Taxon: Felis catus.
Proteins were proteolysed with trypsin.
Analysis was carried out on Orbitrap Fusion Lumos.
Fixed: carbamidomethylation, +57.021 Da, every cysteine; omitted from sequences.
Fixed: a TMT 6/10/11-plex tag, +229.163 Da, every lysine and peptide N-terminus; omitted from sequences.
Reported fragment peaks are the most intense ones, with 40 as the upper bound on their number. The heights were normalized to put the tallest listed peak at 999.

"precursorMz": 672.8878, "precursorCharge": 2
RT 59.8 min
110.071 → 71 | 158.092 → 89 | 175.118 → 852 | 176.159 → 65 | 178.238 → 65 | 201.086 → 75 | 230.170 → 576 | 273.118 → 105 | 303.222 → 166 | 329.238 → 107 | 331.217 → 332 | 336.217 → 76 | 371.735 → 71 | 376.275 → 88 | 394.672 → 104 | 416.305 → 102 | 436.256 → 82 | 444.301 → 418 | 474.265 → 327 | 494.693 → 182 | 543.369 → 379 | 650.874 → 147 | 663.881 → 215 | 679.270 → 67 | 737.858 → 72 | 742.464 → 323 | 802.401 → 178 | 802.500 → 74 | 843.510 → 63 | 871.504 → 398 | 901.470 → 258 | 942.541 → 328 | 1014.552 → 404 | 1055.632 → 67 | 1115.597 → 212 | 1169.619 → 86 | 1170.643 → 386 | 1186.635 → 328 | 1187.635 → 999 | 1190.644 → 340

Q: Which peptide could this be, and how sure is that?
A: TLVQAEALDR
Certainty: firm
Not ruled out: n/a

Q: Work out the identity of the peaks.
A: 158.092 = y1-NH3; 175.118 = y1; 201.086 = int. AE; 230.170 = cleaved tag; 273.118 = y2-NH3; 303.222 = a1; 331.217 = b1; 416.305 = a2; 444.301 = b2; 474.265 = y4; 543.369 = b3; 663.881 = p-H2O(2+); 742.464 = b5; 802.401 = y7; 843.510 = a6; 871.504 = b6; 901.470 = y8; 942.541 = b7; 1014.552 = y9; 1055.632 = b8; 1170.643 = b9

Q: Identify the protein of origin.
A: Adenylate kinase 4 (AK4, A0ABI7YK94), residues 254 to 263.

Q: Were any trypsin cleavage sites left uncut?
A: No, none.